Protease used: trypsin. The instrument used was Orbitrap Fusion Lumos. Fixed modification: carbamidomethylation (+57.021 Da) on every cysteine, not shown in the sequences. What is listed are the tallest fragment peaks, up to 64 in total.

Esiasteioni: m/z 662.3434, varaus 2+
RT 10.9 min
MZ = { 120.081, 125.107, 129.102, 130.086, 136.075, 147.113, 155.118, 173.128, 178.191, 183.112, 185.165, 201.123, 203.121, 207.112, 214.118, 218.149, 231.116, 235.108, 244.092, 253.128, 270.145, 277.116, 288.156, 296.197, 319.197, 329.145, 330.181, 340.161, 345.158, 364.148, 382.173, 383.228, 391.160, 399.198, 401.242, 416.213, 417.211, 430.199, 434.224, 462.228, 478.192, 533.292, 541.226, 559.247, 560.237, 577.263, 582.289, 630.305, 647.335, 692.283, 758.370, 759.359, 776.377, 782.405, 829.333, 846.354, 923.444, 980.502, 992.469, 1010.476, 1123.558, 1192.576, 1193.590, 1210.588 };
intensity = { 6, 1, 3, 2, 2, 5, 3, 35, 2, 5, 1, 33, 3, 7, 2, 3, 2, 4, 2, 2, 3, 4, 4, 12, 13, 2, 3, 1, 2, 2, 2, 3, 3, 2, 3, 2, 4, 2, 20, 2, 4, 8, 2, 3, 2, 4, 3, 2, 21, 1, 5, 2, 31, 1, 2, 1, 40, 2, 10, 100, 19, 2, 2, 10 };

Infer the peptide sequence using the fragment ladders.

The neutral mass is 1322.672 Da for the 2+ precursor at m/z 662.3434.

The y ladder begins at 19.018 (water plus a proton) and is read from the C-terminus:
y1 147.113: +128.095 = K
y2 218.149: +71.036 = A
y3 319.197: +101.048 = T
y4 434.224: +115.027 = D
y5 533.292: +99.068 = V
y6 647.335: +114.043 = N
y7 776.377: +129.042 = E
y8 923.444: +147.067 = F
y9 1010.476: +87.032 = S
y10 1123.558: +113.082 = L/I
y11 1210.588: +87.030 = S
Remaining mass between the last y ion and MH+: 113.09 = L/I

We read the b series from the N-terminus, starting from a proton (1.007):
b2 201.123: +200.116 = maybe L/I + S, or T + V; order not shown
b4 401.242: +200.119 = maybe L/I + S, or T + V; order not shown

matched_peptide = LSISFENVDTAK; calculated_mass = 1322.672 Da. The mass differences alone cannot distinguish L from I.

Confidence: near certain
What each peak is: 120.08 -> F immonium, 129.10 -> y1-H2O, 130.09 -> y1-NH3, 147.11 -> y1, 173.13 -> a2, 183.11 -> b2-H2O, 201.12 -> b2, 207.11 -> internal SF-CO, 214.12 -> internal NV, 218.15 -> y2, 235.11 -> internal SF, 244.09 -> internal EN, 270.15 -> internal SIS-H2O, 277.12 -> internal FE, 288.16 -> internal SIS, 296.20 -> b3-H2O, 319.20 -> y3, 329.15 -> internal NVD, 364.15 -> internal SFE, 383.23 -> b4-H2O, 391.16 -> internal FEN, 401.24 -> b4, 416.21 -> y4-H2O, 434.22 -> y4, 462.23 -> y8++, 478.19 -> internal SFEN, 533.29 -> y5, 630.31 -> y6-NH3, 647.34 -> y6, 758.37 -> y7-H2O, 776.38 -> y7, 923.44 -> y8, 992.47 -> y9-H2O, 1010.48 -> y9, 1123.56 -> y10, 1192.58 -> y11-H2O, 1210.59 -> y11